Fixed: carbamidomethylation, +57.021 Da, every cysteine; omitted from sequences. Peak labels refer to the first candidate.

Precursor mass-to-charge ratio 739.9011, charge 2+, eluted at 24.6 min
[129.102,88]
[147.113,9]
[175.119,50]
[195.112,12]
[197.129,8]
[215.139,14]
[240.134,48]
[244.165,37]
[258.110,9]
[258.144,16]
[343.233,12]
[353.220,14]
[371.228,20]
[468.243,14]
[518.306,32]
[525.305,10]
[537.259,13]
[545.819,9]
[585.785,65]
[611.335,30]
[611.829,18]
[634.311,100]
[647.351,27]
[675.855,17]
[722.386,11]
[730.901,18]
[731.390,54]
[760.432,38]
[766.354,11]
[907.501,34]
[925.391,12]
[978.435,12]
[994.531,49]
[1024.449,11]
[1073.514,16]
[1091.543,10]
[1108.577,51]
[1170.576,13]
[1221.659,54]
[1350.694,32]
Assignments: 175.119 = y1 +R; 518.306 = y4 +SQK; 647.351 = y5 +E; 760.432 = y6 +L; 907.501 = y7 +F; 994.531 = y8 +S; 1108.577 = y9 +N; 1221.659 = y10 +L; 611.335 = y10^2+; 1350.694 = y11 +E; 675.855 = y11^2+; 258.144 = b2 +KE; 371.228 = b3 +L; 1091.543 = y9-17; 240.134 = b2-18; 353.220 = b3-18; 468.243 = b4-17; 343.233 = a3; 730.901 = prec-18^2+; 731.390 = prec-17^2+
Best candidate: KELNSFLESQKR
Confidence: very strong, 99%
Modified residues: none; Mass error: -0.8 ppm; Share of listed intensity explained: 57%; Bonds covered: 9 of 11; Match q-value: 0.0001; Protein match: Serine/threonine-protein kinase TAO1 (Taok1, Q5F2E8); Species: Mus musculus; Order taken from the database: S9-K11

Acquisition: The sample originates from Mus musculus. Conditions of this sample: strain: B16F10; material: cells; genotype: stable expression of TurboID-MFN2; extract: streptavidin pull-down of biotinylated proteins. Protein digestion was performed with trypsin. Instrument used: Q Exactive. Fragmentation used: HCD.